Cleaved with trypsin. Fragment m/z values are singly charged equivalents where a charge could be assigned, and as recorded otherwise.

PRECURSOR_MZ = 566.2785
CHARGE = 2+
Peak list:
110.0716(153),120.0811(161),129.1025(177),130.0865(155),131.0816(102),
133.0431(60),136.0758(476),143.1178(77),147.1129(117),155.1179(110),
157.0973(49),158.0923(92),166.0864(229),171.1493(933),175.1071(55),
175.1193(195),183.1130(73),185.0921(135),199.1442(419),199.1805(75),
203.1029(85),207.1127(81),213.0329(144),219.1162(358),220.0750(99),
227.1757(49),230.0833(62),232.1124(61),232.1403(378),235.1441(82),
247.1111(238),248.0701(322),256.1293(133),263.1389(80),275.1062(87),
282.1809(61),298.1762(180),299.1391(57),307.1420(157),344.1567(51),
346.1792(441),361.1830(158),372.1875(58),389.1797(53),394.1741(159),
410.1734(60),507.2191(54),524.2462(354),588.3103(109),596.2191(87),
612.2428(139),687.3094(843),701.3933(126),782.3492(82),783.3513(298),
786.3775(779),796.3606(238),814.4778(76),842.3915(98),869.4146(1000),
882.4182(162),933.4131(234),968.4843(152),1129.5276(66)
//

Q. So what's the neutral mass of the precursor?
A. By the relation M = (m/z − 1.00728) × 2, M is 1130.542 Da.

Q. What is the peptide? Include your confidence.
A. VVM(ox)VYYEGR (prob. 99%)

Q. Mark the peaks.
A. 175.1193 -> y1, 232.1403 -> y2, 361.1830 -> y3, 524.2462 -> y4, 687.3094 -> y5, 344.1567 -> y5++, 786.3775 -> y6, 933.4131 -> y7, 199.1442 -> b2, 346.1792 -> b3, 158.0923 -> y1-NH3, 507.2191 -> y4-NH3, 869.4146 -> y7-CH4SO, 968.4843 -> y8-CH4SO, 282.1809 -> b3-CH4SO, 171.1493 -> a2, 219.1162 -> VM(ox)-CO internal, 235.1441 -> VY-CO internal, 247.1111 -> VM(ox) internal, 263.1389 -> VY internal, 410.1734 -> M(ox)VY internal, 136.0758 -> imm. Y

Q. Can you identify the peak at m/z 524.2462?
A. m/z 524.2462: y4, the last 4 residues (YEGR), charge 1+.

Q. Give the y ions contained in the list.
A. y1, y2, y3, y4, y5, y6 and y7.

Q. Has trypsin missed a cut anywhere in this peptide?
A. None.